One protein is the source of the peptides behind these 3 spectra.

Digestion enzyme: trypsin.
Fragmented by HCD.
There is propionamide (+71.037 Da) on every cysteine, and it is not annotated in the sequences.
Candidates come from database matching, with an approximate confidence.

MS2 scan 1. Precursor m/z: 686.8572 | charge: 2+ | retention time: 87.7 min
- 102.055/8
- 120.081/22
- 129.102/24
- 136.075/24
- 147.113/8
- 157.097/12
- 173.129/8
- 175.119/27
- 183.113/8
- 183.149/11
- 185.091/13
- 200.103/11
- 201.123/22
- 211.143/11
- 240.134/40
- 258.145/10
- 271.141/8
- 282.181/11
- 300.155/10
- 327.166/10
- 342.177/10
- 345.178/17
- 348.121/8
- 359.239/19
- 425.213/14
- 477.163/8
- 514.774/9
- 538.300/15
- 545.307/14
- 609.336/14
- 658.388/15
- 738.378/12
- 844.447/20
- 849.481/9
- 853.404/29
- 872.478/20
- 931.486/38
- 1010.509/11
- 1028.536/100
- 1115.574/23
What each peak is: 175.12 is y1+, 359.24 is y3+, 545.31 is y5+, 658.39 is y6+, 844.45 is y8+, 931.49 is y9+, 1028.54 is y10+, 514.77 is y10++, 1115.57 is y11+, 258.15 is b3+, 345.18 is b4+, 240.13 is b3-H2O+, 327.17 is b4-H2O+, 157.10 is internal-SP-CO, 173.13 is internal-SL-CO, 183.11 is internal-SL-H2O, 185.09 is internal-SP, 201.12 is internal-SL, 300.16 is internal-GEL, 102.06 is Imm-E
First choice: GSLSPSGELADALR
Reliability: 99%

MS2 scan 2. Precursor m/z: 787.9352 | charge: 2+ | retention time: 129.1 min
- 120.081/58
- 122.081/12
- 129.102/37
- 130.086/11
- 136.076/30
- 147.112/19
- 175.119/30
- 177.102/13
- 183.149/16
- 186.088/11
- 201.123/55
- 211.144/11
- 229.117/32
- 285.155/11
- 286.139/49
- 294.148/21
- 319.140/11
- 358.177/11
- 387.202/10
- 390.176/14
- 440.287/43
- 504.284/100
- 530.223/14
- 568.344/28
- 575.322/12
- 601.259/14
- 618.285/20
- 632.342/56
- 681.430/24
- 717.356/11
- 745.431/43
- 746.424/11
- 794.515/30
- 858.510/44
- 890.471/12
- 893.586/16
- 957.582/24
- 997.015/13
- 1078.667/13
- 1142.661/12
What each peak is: 147.11 is y1+, 294.15 is y2+, 504.28 is y4+, 575.32 is y5+, 632.34 is y6+, 745.43 is y7+, 858.51 is y8+, 957.58 is y9+, 1142.66 is y11+, 229.12 is b2+, 286.14 is b3+, 618.29 is b6+, 717.36 is b7+, 129.10 is y1-H2O+, 130.09 is y1-NH3+, 440.29 is y4-CH4SO+, 568.34 is y6-CH4SO+, 681.43 is y7-CH4SO+, 794.52 is y8-CH4SO+, 893.59 is y9-CH4SO+, 530.22 is b5-NH3+, 601.26 is b6-NH3+, 201.12 is a2+, 183.15 is internal-PL-CO, 186.09 is internal-NA, 211.14 is internal-PL, 285.16 is internal-NAV, 319.14 is internal-GFN, 358.18 is internal-PLM(ox), 390.18 is internal-GFNA, 120.08 is Imm-F
First choice: DLGFNAVILGAPLM(ox)K
Reliability: 99%

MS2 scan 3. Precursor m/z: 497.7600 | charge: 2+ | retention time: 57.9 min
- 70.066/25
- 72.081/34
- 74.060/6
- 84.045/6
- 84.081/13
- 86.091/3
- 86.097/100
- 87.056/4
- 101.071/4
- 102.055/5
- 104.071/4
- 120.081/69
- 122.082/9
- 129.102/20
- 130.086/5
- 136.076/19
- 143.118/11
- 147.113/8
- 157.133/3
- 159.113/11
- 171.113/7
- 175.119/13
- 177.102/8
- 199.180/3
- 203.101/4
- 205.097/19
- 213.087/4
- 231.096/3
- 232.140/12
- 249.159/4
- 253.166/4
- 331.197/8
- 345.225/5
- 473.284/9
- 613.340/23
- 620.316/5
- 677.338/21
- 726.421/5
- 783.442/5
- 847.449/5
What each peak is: 175.12 is y1+, 232.14 is y2+, 345.23 is y3+, 473.28 is y4+, 620.32 is y5+, 677.34 is y6+, 847.45 is y8+, 205.10 is b2+, 613.34 is y6-CH4SO+, 726.42 is y7-CH4SO+, 783.44 is y8-CH4SO+, 177.10 is a2+, 143.12 is internal-GL-CO, 171.11 is internal-GL, 84.05 is Imm-Q-NH3, 86.10 is Imm-L/I, 101.07 is Imm-Q, 120.08 is Imm-F
First choice: FGLGM(ox)QLGR
Reliability: 99%

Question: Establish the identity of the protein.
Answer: indole-3-glycerol-phosphate synthase (PANT1444_LOCUS21489, A0A7S0NGD6, Phaeocystis antarctica).

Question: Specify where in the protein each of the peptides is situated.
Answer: GSLSPSGELADALR (113-126), DLGFNAVILGAPLMK (317-331), FGLGMQLGR (355-363).

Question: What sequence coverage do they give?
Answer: 38 of 376 residues (10%).